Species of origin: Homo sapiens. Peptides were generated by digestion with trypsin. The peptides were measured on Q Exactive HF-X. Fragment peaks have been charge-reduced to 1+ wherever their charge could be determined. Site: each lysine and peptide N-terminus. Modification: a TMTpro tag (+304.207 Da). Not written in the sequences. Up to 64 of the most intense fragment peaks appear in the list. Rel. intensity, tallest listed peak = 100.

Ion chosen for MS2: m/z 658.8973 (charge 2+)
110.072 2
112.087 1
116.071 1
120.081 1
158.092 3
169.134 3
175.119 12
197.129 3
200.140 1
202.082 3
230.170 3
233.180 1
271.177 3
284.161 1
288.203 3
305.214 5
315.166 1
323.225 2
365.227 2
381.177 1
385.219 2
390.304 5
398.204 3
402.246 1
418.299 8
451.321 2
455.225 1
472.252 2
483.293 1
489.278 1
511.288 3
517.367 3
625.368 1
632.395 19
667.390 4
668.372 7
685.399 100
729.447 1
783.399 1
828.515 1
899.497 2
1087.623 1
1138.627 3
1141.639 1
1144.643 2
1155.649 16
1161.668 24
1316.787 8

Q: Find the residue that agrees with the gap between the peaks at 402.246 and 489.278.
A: They sit 87.032 apart, and that matches serine (S) (residue mass 87.032).

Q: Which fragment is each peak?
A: y1 +R = 175.12; y2 +L = 288.20; y3 +N = 402.25; y4 +S = 489.28; y6 +PV = 685.40; y8 +VD = 899.50; b1 +I = 418.30; b2 +V = 517.37; b3 +D = 632.40; b4 +P = 729.45; b5 +V = 828.52; y1-NH3 = 158.09; y2-NH3 = 271.18; y3-NH3 = 385.22; y4-NH3 = 472.25; y6-H2O = 667.39; y6-NH3 = 668.37; y7-NH3 = 783.40; a1 = 390.30; prec = 1316.79; int PV-CO = 169.13; int PV = 197.13; int SN = 202.08; int PVS = 284.16; int SNL = 315.17; int PVSN = 398.20; int PVSNL = 511.29; imm. R-NH3 = 112.09; cleaved tag = 305.21

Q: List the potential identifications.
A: {"IVDPVSNLR": "almost certain, 99%"}

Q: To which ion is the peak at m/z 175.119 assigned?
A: Peak m/z 175.119 -> y1: the last residue (R), charge 1+.

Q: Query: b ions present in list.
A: b1, b2, b3, b4 and b5.